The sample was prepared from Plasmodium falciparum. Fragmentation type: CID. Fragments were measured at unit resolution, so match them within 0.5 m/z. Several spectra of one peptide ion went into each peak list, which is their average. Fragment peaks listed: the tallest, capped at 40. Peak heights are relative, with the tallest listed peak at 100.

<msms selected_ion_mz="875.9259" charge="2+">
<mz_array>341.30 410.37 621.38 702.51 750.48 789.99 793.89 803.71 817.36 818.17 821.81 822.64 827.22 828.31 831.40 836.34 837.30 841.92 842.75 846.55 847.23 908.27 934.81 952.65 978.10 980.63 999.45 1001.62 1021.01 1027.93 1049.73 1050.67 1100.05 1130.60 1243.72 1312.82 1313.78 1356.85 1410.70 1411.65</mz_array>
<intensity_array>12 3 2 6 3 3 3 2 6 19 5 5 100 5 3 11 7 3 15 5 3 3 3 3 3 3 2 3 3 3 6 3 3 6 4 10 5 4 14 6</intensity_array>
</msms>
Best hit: GRT[+79.9663]LIEALDTMEPPK
Confidence: high, 95%
Other candidates: n/a
Mods: phosphorylation on T3
Molecular formula: C72H124N19O27PS
Calculated mass: 1749.8372 Da
Share of listed intensity explained: 69%
Backbone bonds with an ion: 7 of 14
Peak labels:
341.30 → y3+ +PPK
702.51 → y6+ +TME
817.36 → y7+ +D
1001.62 → y9+ +AL
1130.60 → y10+ +E
1243.72 → y11+ +I
1356.85 → y12+ +L
621.38 → b5+
750.48 → b6+ +E
1049.73 → b9+ +ALD
1410.70 → b12+ +TME
410.37 → b4-H3PO4+
836.34 → b8-H3PO4+
1312.82 → b12-H3PO4+
827.22 → precursor-H3PO4++
837.30 → b8-H3PO4+ 13C
1050.67 → b9+ 13C
1313.78 → b12-H3PO4+ 13C
1411.65 → b12+ 13C